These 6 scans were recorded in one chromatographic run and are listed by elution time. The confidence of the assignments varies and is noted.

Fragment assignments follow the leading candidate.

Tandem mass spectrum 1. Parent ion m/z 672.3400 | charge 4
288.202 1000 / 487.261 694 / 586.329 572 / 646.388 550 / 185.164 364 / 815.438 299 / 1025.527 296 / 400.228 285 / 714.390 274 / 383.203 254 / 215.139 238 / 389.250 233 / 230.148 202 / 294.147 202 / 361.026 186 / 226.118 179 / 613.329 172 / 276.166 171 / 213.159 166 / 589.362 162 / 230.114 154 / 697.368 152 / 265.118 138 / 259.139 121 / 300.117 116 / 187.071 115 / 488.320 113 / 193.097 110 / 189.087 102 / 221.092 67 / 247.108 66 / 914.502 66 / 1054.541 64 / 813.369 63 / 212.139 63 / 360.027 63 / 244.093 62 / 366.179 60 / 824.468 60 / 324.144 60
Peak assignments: 400.228 (y3), 487.261 (y4), 586.329 (y5), 714.390 (y6), 815.438 (y7), 914.502 (y8), 213.159 (b2), 613.329 (b5), 1025.527 (b9), 383.203 (y3-17), 185.164 (a2), 226.118 (int PQ), 230.114 (int TQ)
Top candidate: VLEDRPLSDKGSGDSSQVTQVSPQR with an M+1 precursor (confidence 90%)

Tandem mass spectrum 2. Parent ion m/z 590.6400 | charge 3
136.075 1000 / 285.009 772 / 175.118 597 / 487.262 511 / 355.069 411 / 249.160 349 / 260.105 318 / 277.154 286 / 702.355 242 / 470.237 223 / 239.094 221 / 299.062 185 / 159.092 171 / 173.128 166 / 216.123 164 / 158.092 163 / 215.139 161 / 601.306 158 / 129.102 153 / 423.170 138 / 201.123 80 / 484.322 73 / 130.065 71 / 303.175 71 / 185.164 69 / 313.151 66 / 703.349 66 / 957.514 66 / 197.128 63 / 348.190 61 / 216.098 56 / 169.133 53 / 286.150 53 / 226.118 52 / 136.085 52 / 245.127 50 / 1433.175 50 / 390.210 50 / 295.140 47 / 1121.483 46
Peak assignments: 175.118 (y1), 303.175 (y2), 390.210 (y3), 487.262 (y4), 601.306 (y5), 702.355 (y6), 957.514 (y9), 277.154 (b2), 158.092 (y1-17), 286.150 (y2-17), 470.237 (y4-17), 249.160 (a2), 197.128 (int IT-18), 215.139 (int IT), 216.098 (int TN), 260.105 (int MQ), 295.140 (int TNP-18), 313.151 (int TNP), 348.190 (int YIA), 423.170 (int MQY), 136.075 (immonium Y)
Top candidate: YIMQYIAAITNPSQR with an M+1 precursor (confidence 90%)

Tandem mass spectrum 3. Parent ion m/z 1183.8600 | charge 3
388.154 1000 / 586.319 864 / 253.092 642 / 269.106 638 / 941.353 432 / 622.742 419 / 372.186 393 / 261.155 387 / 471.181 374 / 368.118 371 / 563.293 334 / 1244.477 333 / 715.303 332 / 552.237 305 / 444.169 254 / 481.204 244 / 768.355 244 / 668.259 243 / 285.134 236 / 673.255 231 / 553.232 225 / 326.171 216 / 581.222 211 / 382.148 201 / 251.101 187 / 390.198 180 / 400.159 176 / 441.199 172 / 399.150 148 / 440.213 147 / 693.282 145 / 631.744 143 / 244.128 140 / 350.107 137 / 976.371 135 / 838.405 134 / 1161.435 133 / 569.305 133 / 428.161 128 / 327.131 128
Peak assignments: 261.155 (y2), 390.198 (y3), 586.319 (y5), 838.405 (y7), 269.106 (b2), 553.232 (b4), 668.259 (b5), 941.353 (b8), 471.181 (b8^2), 1161.435 (b10), 581.222 (b10^2), 631.744 (b11^2), 244.128 (y2-17), 372.186 (y3-18), 388.154 (b3-18), 1244.477 (b11-18), 622.742 (b11-18^2), 253.092 (int DH), 285.134 (int HF), 326.171 (int PVE), 368.118 (int DHD), 400.159 (int HFD), 440.213 (int PVEN), 441.199 (int DPVE), 481.204 (int LDHD)
Top candidate: HMHFDGTDYGTLLSQQMGMVYALDHDPVENK (confidence 90%)

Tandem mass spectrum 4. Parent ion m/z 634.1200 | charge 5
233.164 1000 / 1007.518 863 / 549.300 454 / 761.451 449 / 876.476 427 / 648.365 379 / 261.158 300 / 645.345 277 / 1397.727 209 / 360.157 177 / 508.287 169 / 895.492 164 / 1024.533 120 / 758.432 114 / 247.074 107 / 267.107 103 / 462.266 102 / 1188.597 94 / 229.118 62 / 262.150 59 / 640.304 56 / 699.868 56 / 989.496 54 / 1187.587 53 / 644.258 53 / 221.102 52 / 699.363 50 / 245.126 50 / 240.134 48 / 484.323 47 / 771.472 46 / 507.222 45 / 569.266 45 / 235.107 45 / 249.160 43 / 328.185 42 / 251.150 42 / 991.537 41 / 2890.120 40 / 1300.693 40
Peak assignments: 508.287 (y4), 645.345 (y5), 758.432 (y6), 895.492 (y7), 1024.533 (y8), 1187.587 (y9), 1300.693 (y10), 1397.727 (y11), 699.363 (y11^2), 1007.518 (y8-17), 640.304 (int PLYEH), 699.868 (y11^2+i)
Top candidate: GQ[Deamidated]LIEDVEHTFEEIKPLYEHLHAYVR (confidence 80%); GQLIEDVEHTFEEIKPLYEHLHAYVR with an M+1 precursor (confidence 10%)
Deamidation and a 13C precursor both add about 1 Da.

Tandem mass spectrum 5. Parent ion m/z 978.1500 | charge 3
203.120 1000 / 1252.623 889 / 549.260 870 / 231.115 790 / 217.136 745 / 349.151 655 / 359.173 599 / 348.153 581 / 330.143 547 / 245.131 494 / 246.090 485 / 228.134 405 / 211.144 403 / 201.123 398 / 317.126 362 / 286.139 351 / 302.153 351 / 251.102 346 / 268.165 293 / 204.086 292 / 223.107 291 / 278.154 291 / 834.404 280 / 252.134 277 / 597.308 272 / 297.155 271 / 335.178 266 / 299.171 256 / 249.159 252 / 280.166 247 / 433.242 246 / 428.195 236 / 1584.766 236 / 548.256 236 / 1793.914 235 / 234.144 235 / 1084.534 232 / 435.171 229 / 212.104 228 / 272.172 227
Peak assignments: 549.260 (y4), 1084.534 (y9), 1252.623 (y11), 245.131 (b2), 359.173 (b3), 217.136 (a2), 268.165 (int PIG), 286.139 (int LGD), 317.126 (int MNA), 330.143 (int YPS-18), 348.153 (int YPS), 349.151 (int NAY), 428.195 (int PIGC[Carbamidomethyl])
Top candidate: LMNAYPSYISPIGC[Carbamidomethyl]LPAHLLGDMWGR (confidence 60%)

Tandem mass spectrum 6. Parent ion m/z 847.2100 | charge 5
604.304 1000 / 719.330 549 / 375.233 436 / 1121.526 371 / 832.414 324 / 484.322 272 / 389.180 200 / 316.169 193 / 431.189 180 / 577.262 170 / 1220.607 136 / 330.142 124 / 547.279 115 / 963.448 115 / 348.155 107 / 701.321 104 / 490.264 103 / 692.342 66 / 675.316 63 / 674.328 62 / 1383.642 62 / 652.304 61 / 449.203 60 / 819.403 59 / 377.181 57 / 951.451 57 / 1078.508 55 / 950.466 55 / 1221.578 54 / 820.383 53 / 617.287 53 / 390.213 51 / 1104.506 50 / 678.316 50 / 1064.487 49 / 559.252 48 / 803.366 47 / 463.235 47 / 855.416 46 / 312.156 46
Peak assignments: 375.233 (y3), 490.264 (y4), 547.279 (y5), 604.304 (y6), 719.330 (y7), 832.414 (y8), 963.448 (y9), 1064.487 (y10), 1121.526 (y11), 1220.607 (y12), 1383.642 (y13), 316.169 (b3), 463.235 (b4), 692.342 (b6), 701.321 (y7-18), 1104.506 (y11-17), 674.328 (b6-18), 675.316 (b6-17), 330.142 (int PSY-18), 348.155 (int PSY), 377.181 (int FQT), 389.180 (int QPY), 449.203 (int TPSY), 577.262 (int PSYTQ)
Top candidate: MALFQTPSYTQPYQGSSVTLSTEAFLYVGTMLDGGDLSR (confidence 90%)

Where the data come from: This sample is of Homo sapiens origin. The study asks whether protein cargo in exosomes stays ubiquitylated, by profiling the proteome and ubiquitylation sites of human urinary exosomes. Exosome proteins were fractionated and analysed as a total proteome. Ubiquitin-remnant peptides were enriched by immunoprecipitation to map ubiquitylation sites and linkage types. Sample details: material: urinary exosomes. Enzyme used for proteolysis: trypsin. Fragmentation method: HCD.